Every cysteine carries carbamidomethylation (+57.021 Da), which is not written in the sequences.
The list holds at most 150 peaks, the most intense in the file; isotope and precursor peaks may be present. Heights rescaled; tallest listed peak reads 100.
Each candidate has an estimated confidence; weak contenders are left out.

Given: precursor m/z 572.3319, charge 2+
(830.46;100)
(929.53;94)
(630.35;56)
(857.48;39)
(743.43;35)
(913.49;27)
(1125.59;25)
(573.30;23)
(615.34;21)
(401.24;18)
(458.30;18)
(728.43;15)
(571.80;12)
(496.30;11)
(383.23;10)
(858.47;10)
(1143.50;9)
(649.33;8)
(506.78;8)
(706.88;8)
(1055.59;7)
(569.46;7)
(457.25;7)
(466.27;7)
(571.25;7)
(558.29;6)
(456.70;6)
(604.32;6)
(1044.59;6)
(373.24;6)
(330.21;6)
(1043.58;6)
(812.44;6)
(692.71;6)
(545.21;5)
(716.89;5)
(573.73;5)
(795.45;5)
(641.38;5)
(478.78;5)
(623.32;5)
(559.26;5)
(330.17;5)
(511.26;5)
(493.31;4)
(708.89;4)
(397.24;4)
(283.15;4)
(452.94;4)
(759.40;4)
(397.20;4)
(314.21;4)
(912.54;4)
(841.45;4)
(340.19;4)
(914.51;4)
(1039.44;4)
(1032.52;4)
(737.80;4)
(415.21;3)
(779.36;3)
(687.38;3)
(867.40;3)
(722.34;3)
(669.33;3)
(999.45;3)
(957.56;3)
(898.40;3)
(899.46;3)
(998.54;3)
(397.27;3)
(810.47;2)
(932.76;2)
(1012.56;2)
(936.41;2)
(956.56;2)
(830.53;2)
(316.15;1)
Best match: TIVSIGDPK(+86.04)K (70%) or TIVSIGDPKK(+86.04) (15%)
The site of the modification is ambiguous.
Protein match: Serine/threonine-protein kinase PAK 2 (Pak2, Q8CIN4)
Measured neutral mass: 1142.649 Da
Annotation, assuming the first: b3 = 314.21, a4 = 373.24, b4-H2O = 383.23, b4 = 401.24, y3 = 458.30, y5 = 630.35, y6 = 743.43, y7 = 830.46, y8 = 929.53

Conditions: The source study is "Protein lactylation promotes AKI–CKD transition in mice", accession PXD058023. Organism(s): Mus musculus. Sample conditions: material: kidney. The protein sample was treated with trypsin for digestion. Note that the instrument was timsTOF Pro. Multiply charged fragments may be listed at their singly charged m/z, since the data were charge-deconvoluted.